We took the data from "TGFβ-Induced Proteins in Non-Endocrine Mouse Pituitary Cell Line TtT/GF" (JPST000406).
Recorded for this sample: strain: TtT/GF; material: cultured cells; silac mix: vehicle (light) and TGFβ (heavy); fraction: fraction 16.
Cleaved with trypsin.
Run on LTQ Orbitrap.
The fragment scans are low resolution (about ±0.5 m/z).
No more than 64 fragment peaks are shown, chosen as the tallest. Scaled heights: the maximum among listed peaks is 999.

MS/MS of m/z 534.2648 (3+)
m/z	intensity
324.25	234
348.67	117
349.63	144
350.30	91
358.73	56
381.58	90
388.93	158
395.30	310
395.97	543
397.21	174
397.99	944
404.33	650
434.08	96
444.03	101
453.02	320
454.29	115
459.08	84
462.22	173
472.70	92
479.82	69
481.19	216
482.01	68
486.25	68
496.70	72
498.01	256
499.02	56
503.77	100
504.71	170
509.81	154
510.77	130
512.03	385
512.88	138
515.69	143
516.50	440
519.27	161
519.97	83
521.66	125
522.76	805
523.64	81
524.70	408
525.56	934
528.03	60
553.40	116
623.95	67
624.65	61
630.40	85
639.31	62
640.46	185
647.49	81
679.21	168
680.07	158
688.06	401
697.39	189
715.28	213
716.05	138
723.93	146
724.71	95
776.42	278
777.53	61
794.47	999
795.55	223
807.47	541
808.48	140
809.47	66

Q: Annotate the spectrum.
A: 454.29 y4; 553.40 y5 +V; 640.46 y6 +S; 697.39 y7 +G; 794.47 y8 +P; 397.99 y8^2+; 723.93 y14^2+; 462.22 b5; 519.27 b6 +G; 679.21 b7 +C[+57.0215]; 807.47 b8 +Q; 404.33 b8^2+; 453.02 b9^2+ +P; 481.19 b10^2+ +G; 524.70 b11^2+ +S; 795.55 y8 iso1; 808.48 b8 iso1

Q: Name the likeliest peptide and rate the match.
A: GPGLHGC[+57.0215]QPGSVSVDK[+6.0201]
Estimated confidence: 99%

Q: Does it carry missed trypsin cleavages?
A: None were missed.

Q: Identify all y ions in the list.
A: y4, y5, y6, y7, y8 and y14.